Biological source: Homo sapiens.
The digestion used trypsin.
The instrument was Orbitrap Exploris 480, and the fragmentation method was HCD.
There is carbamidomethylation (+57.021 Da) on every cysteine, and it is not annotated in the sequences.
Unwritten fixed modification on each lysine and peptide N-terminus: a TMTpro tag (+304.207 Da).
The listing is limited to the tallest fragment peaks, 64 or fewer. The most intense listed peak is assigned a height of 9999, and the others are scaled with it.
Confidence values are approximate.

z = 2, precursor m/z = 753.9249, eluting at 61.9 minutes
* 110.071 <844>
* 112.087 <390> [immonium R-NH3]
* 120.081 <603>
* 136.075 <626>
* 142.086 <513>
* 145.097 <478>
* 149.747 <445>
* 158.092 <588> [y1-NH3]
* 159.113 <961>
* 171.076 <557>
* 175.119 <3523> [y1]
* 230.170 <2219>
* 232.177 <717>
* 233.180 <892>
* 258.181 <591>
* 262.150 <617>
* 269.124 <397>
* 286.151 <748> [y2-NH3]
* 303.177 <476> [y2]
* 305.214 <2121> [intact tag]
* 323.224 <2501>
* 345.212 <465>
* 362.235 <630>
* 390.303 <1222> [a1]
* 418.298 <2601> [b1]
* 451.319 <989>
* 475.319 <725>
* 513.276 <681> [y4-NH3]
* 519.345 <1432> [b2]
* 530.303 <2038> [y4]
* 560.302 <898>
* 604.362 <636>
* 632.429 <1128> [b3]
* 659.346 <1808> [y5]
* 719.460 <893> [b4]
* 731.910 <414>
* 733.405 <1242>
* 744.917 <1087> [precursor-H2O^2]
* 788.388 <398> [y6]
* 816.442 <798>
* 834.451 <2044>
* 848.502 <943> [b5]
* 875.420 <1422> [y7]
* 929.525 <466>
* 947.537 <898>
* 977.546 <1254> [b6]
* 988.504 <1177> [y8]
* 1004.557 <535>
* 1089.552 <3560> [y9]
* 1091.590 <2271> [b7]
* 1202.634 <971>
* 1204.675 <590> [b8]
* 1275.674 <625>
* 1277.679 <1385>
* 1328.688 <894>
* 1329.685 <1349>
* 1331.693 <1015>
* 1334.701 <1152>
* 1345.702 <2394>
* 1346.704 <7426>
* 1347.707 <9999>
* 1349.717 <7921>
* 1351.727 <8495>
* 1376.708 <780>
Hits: {"LTISEQ[+0.9840]NIQR": 0.99}
Modifications: deamidation on Q6
Formula: C58[13C]7H112N16[15N]2O22
Theoretical neutral mass: 1505.8374 Da
Mass error: -1.4 ppm
Intensity explained: 32%
Protein: Apolipoprotein B-100 (APOB, P04114)
Residues: 335-344
Protein's organism: Homo sapiens
Residues the ladder does not order: none